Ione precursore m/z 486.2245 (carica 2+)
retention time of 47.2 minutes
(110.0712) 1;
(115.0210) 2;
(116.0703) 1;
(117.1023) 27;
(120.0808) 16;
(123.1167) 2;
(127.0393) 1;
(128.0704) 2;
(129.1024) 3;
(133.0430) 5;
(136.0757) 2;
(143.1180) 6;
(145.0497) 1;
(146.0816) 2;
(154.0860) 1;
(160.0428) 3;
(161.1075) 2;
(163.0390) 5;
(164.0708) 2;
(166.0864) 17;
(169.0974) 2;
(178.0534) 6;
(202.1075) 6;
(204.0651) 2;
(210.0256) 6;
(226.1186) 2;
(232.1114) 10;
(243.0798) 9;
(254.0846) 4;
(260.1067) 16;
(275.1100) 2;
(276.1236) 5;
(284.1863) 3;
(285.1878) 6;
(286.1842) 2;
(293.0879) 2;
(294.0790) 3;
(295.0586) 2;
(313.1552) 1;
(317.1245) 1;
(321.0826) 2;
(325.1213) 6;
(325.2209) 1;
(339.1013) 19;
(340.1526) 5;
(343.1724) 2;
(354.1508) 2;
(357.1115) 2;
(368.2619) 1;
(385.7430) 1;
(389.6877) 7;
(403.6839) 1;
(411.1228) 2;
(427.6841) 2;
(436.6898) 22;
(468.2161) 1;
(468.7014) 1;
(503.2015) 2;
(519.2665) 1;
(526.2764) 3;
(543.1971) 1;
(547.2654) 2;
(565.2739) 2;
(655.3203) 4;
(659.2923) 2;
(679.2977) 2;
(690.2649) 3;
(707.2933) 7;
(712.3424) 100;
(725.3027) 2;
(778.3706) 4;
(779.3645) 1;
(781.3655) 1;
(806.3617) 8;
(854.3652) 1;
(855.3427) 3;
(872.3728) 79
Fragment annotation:
imm. F	120.0808
imm. C(cam)	133.0430
y1+	166.0864
a2+	232.1114
b2+	260.1067
y2+	313.1552
b3+	317.1245
internal GER	343.1724
b7++	403.6839
y7-H2O++	427.6841
y7++	436.6898
internal C(cam)GER	503.2015
y4+	526.2764
y5+	655.3203
b6+	659.2923
y6+	712.3424
a7+	778.3706
b7+	806.3617
y7-H2O+	854.3652
y7-NH3+	855.3427
y7+	872.3728
Plausible peptides: {"VC(cam)GERGFF": "99%"}
Mods: carbamidomethylation on C2
Formula: C43H62N12O12S
Error: +1.4 ppm
Bonds covered: 6 of 7
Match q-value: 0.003
Measured neutral mass: 970.434 Da

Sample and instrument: The sample was prepared from Homo sapiens. Sample details: genotype: CPE knockout. These are peptides measured without any protease digest. The mass spectrometer used for acquisition was Orbitrap Exploris 480.